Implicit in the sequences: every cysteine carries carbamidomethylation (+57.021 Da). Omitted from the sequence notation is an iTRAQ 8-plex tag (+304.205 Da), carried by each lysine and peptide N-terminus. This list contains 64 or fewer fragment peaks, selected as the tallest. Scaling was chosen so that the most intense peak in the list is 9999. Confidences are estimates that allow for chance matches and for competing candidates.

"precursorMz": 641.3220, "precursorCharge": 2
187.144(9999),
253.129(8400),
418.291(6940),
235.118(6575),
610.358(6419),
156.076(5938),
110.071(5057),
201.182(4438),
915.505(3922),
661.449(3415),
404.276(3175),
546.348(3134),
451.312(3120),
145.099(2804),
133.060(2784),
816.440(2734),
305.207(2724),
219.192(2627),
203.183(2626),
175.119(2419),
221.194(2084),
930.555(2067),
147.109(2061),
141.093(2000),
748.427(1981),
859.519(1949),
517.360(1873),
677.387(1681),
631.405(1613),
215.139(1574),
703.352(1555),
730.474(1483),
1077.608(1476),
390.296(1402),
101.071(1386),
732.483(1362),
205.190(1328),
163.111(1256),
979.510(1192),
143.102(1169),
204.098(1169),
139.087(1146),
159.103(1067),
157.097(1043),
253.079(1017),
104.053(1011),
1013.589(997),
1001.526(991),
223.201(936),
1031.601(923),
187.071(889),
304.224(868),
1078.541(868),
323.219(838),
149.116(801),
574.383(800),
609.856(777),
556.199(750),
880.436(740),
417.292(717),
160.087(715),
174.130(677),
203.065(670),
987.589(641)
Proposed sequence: LQMAQSDAN (99%)
Elemental formula: C45[13C]7H88N15[15N]O19S | Monoisotopic mass: 1280.6338 Da | Mass error: -3.4 ppm | Share of listed intensity explained: 18% | Backbone bonds with an ion: 6 of 8 | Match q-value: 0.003
Interpreted peaks:
b1 418.291
b2 546.348
y1 133.060
tag ion 305.207
b4 748.427
b3 677.387
a1 390.296
immonium Q 101.071
y2 204.098
immonium M 104.053
y2-NH3 187.071
b7 1078.541

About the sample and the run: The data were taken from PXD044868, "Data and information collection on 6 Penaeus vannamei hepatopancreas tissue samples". Species sampled: Penaeus vannamei. Sample details: material: hepatopancreas; treatment: white spot syndrome virus infection; time: 12 h post infection. Protease: trypsin. Instrument for these spectra: Q Exactive HF.